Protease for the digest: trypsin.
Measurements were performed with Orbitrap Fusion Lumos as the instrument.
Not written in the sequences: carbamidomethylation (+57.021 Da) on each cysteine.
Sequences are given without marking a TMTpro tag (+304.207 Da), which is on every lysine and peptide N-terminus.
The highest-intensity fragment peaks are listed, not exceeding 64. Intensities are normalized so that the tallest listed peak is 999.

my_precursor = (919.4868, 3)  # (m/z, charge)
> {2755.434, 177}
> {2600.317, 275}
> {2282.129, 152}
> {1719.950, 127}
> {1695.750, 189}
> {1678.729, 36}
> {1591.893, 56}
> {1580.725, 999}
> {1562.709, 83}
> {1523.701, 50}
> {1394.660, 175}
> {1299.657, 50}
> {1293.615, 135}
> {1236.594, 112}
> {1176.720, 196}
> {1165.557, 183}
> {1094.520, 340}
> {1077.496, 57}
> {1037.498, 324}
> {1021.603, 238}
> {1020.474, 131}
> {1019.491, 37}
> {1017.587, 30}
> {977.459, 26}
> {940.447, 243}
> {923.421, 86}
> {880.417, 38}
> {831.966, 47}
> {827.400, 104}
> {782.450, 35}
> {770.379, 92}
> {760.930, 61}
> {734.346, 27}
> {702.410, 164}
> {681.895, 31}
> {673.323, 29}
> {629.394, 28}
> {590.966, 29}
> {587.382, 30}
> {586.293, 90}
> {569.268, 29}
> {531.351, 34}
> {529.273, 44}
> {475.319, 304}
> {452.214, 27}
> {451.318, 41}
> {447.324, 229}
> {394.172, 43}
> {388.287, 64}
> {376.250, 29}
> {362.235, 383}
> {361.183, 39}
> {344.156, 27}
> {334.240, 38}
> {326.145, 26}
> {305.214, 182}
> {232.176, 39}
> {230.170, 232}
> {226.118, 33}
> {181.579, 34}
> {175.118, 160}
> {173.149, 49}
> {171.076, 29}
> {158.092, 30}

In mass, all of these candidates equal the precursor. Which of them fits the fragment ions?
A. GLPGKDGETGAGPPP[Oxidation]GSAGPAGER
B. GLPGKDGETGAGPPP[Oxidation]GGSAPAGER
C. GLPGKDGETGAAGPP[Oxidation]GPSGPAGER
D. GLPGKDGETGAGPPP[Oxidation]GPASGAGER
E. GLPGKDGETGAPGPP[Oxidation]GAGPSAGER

Answer: C
Matched fragment ions of the b and y series: 20 for A, 19 for B, 28 for C, 18 for D and 19 for E.

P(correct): 90%
Fragment annotation: 158.092 = y1-NH3, 171.076 = int P[Oxidation]G, 175.118 = y1, 226.118 = int AGP, 305.214 = tag ion, 334.240 = a1, 344.156 = y3-NH3, 361.183 = y3, 362.235 = b1, 447.324 = a2, 452.214 = int PP[Oxidation]GPS, 475.319 = b2, 529.273 = y5, 531.351 = b5++, 569.268 = y6-NH3, 586.293 = y6, 587.382 = int PGK, 629.394 = b4, 673.323 = y7, 681.895 = b8++, 702.410 = int PGKD, 760.930 = b10++, 770.379 = y8, 827.400 = y9, 831.966 = b12++, 923.421 = y10-NH3, 940.447 = y10, 1019.491 = y11-H2O, 1020.474 = y11-NH3, 1037.498 = y11, 1077.496 = y12-NH3, 1094.520 = y12, 1165.557 = y13, 1176.720 = b6, 1236.594 = y14, 1293.615 = y15, 1394.660 = y16, 1523.701 = y17, 1562.709 = y18-H2O, 1580.725 = y18, 1591.893 = b11, 1678.729 = y19-NH3, 1695.750 = y19, 1719.950 = b13, 2282.129 = y22